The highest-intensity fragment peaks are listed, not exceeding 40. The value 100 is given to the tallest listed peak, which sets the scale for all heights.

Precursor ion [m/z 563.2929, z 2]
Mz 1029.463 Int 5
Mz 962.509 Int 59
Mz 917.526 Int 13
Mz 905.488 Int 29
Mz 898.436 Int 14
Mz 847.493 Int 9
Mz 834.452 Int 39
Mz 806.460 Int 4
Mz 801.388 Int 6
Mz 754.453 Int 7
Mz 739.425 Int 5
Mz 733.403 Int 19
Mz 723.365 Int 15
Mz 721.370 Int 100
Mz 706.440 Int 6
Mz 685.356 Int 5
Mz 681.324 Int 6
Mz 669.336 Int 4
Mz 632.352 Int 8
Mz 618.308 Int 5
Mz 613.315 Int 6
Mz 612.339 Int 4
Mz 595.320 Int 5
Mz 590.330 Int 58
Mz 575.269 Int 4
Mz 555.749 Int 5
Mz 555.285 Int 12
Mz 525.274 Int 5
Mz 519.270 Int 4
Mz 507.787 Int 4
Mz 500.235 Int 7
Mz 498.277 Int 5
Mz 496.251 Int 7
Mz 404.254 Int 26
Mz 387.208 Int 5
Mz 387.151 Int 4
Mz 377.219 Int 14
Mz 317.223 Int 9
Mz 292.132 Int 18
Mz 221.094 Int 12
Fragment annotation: 317.22 y3 | 404.25 y4 | 590.33 y5 | 721.37 y6 | 834.45 y7 | 905.49 y8 | 962.51 y9 | 221.09 b2 | 292.13 b3 | 387.21 b4-18
Peptide call: YGALMWSLGK
Confidence: 99%
Modified residues: none | Precursor mass error: +2.1 ppm | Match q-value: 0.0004 | Measured neutral mass: 1124.571 Da

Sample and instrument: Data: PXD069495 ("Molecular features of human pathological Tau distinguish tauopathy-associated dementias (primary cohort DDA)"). The specimen is from Homo sapiens. The sample: material: cerebral cortex; clinical group: chronic traumatic encephalopathy; extract: sarkosyl-insoluble fraction. Proteolytic enzyme: trypsin. Spectra were acquired on timsTOF Pro.